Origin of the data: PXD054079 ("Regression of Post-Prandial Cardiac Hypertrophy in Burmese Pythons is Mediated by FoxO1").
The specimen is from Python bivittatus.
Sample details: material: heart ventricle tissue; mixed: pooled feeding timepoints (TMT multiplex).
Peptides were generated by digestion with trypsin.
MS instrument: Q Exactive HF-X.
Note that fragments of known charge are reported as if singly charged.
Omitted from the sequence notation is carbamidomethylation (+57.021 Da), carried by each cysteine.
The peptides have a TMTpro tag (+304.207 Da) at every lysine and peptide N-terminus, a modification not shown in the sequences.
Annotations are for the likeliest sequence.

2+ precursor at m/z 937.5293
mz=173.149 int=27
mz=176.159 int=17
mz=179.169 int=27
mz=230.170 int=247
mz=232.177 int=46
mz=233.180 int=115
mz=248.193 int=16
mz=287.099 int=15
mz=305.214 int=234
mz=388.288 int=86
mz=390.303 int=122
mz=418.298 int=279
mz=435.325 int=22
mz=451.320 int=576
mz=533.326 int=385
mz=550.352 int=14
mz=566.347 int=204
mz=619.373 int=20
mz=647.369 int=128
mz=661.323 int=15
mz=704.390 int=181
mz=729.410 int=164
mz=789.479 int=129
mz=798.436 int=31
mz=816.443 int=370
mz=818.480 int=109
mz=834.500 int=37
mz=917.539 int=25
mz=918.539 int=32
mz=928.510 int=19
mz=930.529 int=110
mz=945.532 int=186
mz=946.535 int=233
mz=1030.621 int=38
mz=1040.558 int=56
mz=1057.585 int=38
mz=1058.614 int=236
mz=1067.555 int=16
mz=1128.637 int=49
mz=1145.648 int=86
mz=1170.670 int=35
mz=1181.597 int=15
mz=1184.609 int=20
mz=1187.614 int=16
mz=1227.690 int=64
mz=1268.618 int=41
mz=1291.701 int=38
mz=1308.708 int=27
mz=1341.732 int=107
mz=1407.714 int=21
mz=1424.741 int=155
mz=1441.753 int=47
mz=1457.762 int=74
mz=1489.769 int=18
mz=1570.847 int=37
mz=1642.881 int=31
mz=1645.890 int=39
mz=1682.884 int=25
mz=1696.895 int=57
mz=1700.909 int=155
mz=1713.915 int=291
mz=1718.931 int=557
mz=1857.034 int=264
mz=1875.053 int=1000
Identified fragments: y1+ (451.320) | y2+ (566.347) | y3+ (729.410) | y4+ (816.443) | y6+ (1057.585) | y7+ (1170.670) | y8+ (1227.690) | y9+ (1341.732) | b1+ (418.298) | b2+ (533.326) | b3+ (647.369) | b4+ (704.390) | b6+ (945.532) | b7+ (1058.614) | b8+ (1145.648) | b9+ (1308.708) | y4-H2O+ (798.436) | y6-NH3+ (1040.558) | a1+ (390.303) | a3+ (619.373) | a6+ (917.539) | a7+ (1030.621) | internal DNG (287.099) | tag ion (305.214)
Suggested sequence: LDNGLQISYDK
Certainty: secure
Alternative assignments: none
Calculated mass: 1873.0442 Da; Intensity explained: 46%; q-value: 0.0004; Taxon: Python bivittatus; Precursor neutral mass: 1873.044 Da; Stretches of unproven order: none